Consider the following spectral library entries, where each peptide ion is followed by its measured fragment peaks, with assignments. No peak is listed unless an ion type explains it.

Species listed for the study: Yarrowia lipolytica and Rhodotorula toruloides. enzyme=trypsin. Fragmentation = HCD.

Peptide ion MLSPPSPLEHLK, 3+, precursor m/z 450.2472
<pre>
pic 110.071 / 86 Imm-H
pic 129.102 / 45 y1-H2O+
pic 130.086 / 45 y1-NH3+
pic 147.113 / 73 y1+
pic 157.097 / 459 internal SP-CO
pic 185.092 / 249 internal SP
pic 217.137 / 968 a2+
pic 245.132 / 237 b2+
pic 251.150 / 93 internal HL
pic 260.198 / 65 y2+
pic 264.134 / 59 internal SPP-H2O
pic 282.145 / 111 internal SPP
pic 332.165 / 77 b3+
pic 368.721 / 285 y6++
pic 369.177 / 55 internal SPPS
pic 397.254 / 94 y3+
pic 429.217 / 75 b4+
pic 460.764 / 223 y8++
pic 500.287 / 54 y9-H2O++
pic 509.290 / 999 y9++
pic 552.805 / 137 y10++
pic 590.328 / 59 internal PLEHL
pic 639.381 / 130 y5+
pic 736.435 / 528 y6+
pic 823.467 / 192 y7+
pic 902.514 / 70 y8-H2O+
pic 920.518 / 828 y8+
pic 1017.565 / 42 y9+
</pre>
Confidence in the match: high